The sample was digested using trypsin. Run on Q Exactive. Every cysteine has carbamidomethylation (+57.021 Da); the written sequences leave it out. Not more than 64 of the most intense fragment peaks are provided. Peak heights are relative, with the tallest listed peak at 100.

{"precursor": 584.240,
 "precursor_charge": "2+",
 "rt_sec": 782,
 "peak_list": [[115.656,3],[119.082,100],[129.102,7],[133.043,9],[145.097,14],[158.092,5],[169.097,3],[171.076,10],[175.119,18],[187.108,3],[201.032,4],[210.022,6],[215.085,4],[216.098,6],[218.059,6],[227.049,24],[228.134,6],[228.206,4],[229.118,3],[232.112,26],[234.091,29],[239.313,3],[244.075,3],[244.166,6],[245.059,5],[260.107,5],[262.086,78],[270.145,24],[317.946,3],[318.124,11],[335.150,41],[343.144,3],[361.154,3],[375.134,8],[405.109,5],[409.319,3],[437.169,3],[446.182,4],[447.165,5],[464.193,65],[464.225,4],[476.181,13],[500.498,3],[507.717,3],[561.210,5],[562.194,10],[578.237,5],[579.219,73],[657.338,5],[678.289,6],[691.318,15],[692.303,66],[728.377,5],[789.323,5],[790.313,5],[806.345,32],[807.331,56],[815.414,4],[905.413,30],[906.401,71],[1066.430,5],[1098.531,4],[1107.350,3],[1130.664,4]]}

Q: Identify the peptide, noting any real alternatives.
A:
#1 TCVDIN(+0.98)ECR | almost certain

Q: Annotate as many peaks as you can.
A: b2 (262.086), y4 (579.219), y7 (906.401), y5 (692.303), y3 (464.193), y6 (807.331), y2 (335.150), a2 (234.091), int. CV-CO (232.112), y1 (175.119), b4 (476.181), y2-NH3 (318.124), y4-NH3 (562.194), imm. C(cam) (133.043), int. CVD (375.134), y8 (1066.430), int. CV (260.107), y6-H2O (789.323), y3-NH3 (447.165), int. N(+0.98)EC (405.109), y4-H2O (561.210), y1-NH3 (158.092), y3-H2O (446.182), b2-H2O (244.075), int. DI (229.118), b3 (361.154), b3-H2O (343.144)

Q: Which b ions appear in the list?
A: b2, b3 and b4.

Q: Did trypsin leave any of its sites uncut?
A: No.